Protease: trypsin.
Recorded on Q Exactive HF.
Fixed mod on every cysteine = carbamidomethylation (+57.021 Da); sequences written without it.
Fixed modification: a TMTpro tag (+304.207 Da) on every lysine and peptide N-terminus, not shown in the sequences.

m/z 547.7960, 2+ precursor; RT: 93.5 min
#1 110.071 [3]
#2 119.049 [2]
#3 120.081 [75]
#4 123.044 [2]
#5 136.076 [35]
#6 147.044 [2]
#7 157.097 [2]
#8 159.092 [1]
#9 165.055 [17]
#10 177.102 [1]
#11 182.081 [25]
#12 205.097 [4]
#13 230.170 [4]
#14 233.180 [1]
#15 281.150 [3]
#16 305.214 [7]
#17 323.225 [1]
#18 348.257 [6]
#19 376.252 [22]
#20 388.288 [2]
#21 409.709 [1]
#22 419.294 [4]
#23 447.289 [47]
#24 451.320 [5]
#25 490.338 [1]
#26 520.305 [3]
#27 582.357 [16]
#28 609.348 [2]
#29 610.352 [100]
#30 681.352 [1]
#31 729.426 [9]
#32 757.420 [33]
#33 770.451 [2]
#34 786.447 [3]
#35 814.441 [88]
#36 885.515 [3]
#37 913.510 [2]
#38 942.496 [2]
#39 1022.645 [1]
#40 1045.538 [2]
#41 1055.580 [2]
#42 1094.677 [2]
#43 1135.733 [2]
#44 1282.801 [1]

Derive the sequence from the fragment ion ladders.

The precursor appears at m/z 547.7960 with charge 2+; its neutral mass is 1093.577 Da.

The b-ion series, read from the N-terminus, with a start of 1.007 (one proton):
b1 376.252: +375.245 = A with the terminal +304.21
b2 447.289: +71.037 = A
b3 610.352: +163.063 = Y
b4 757.420: +147.068 = F
b5 814.441: +57.021 = G
b6 913.510: +99.069 = V
Last b ion to whole peptide (MH+, less water): 163.06 = Y

The spectrum matches AAYFGVY, whose calculated mass is 1093.577 Da.

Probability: 0.99
Annotated peaks:
  610.352 b3
  814.441 b5
  120.081 F immonium
  447.289 b2
  136.076 Y immonium
  757.420 b4
  182.081 y1
  376.252 b1
  582.357 a3
  729.426 a4
  305.214 whole tag
  348.257 a1
  205.097 internal FG
  419.294 a2
  281.150 y2
  885.515 a6
  786.447 a5
  913.510 b6
  157.097 internal GV
  177.102 internal FG-28